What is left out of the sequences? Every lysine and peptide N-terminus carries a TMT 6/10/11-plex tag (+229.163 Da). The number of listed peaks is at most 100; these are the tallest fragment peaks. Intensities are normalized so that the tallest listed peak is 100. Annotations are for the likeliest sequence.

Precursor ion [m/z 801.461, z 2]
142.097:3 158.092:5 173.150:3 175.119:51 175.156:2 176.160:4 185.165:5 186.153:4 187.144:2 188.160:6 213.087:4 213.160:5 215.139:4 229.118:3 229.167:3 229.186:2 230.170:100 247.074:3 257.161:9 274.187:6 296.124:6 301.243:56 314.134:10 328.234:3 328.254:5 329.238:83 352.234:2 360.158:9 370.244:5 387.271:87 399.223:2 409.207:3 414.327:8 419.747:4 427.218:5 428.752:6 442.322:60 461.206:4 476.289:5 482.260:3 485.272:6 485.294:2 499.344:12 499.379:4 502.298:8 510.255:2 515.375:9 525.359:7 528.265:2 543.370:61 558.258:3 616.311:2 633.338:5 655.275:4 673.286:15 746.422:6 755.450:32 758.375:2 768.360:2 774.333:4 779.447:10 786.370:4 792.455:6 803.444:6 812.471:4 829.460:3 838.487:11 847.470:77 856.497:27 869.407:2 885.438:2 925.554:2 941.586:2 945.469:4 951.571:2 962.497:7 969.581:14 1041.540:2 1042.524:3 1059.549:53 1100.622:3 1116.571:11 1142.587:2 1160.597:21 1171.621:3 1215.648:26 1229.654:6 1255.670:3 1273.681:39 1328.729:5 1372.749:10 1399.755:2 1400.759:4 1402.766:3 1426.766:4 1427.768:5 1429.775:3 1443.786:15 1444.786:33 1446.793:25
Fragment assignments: 175.119 y1+ +R, 274.187 y2+ +V, 387.271 y3+ +L, 502.298 y4+ +D, 633.338 y5+ +M, 746.422 y6+ +L, 847.470 y7+ +T, 962.497 y8+ +D, 1059.549 y9+ +P, 1160.597 y10+ +T, 1273.681 y11+ +L, 329.238 b1+ +V, 442.322 b2+ +L, 543.370 b3+ +T, 755.450 b5+ +PD, 856.497 b6+ +T, 969.581 b7+ +L, 1100.622 b8+ +M, 1215.648 b9+ +D, 1328.729 b10+ +L, 158.092 y1-NH3+, 257.161 y2-NH3+, 370.244 y3-NH3+, 485.272 y4-NH3+, 616.311 y5-NH3+, 829.460 y7-H2O+, 945.469 y8-NH3+, 1041.540 y9-H2O+, 1042.524 y9-NH3+, 1142.587 y10-H2O+, 1255.670 y11-H2O+, 525.359 b3-H2O+, 838.487 b6-H2O+, 951.571 b7-H2O+, 301.243 a1+, 414.327 a2+, 515.375 a3+, 941.586 a7+, 792.455 precursor-H2O++, 185.165 internal LV-CO, 187.144 internal LT-CO, 213.087 internal PD, 213.160 internal LV, 215.139 internal LT, 229.118 internal DL, 247.074 internal MD, 296.124 internal TPD-H2O, 314.134 internal TPD, 360.158 internal LMD, 427.218 internal LTPD, 461.206 internal DTLM, 558.258 internal PDTLM, 673.286 internal PDTLMD, 230.170 cleaved tag
Peptide call: VLTPDTLMDLVR (0.99)
PTMs: only the fixed ones | Formula: C68[13C]4H125N16[15N]O21S | Explained intensity: 80% | From protein: Amino acid transporter (Eaat1, A0A6H2EJK0) | Position in protein: 139-150 | Protein's organism: Drosophila melanogaster | Stretches of unproven order: none

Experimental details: The origin of the sample is Drosophila melanogaster. Sample details: run type: fraction series; strain: w1118; material: thorax (skeletal muscle), male; mixed conditions: age 1 week and 8 weeks; fraction: 7. The peptides come from proteins digested with trypsin. Instrument = Orbitrap Fusion; fragmentation = HCD.